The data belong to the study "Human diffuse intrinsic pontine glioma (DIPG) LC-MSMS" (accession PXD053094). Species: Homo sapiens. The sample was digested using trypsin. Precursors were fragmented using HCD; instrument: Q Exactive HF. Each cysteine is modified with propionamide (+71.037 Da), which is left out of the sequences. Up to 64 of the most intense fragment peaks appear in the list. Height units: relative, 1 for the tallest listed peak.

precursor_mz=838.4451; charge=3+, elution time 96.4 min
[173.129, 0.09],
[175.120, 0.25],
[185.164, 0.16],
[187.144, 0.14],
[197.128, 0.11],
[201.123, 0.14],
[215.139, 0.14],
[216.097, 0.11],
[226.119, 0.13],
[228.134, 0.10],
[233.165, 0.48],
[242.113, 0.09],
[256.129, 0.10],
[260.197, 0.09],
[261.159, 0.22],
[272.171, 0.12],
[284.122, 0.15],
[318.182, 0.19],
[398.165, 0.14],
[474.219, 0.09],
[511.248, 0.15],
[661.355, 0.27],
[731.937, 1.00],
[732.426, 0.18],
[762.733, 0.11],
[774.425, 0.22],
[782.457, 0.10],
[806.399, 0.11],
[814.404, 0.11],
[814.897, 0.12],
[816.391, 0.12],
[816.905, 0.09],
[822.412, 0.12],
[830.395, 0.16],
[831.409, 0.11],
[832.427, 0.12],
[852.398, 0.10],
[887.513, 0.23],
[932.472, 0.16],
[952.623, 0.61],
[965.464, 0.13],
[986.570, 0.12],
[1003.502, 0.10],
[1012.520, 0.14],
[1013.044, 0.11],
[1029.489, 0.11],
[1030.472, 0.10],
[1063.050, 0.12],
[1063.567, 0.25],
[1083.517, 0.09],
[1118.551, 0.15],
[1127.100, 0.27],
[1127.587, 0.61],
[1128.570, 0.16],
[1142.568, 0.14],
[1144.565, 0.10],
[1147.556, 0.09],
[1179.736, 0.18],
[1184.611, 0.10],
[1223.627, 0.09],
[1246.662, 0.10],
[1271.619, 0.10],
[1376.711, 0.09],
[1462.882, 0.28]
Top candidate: FLGATTDTTVLEANAVLLGIQESK with a sodium ion in place of a proton (+21.982 Da); the site is not settled (40%)
Observed mass: 2512.313 Da
Ion assignments: [(233.165, "a2"), (261.159, "b2"), (318.182, "b3"), (474.219, "y4-NH3"), (661.355, "y6"), (774.425, "y7"), (832.427, "prec-H2O^3"), (887.513, "y8"), (986.570, "y9"), (1012.520, "y19^2"), (1029.489, "b10"), (1063.050, "y20^2"), (1118.551, "y22-NH3^2"), (1127.100, "y22^2"), (1142.568, "b11"), (1271.619, "b12")]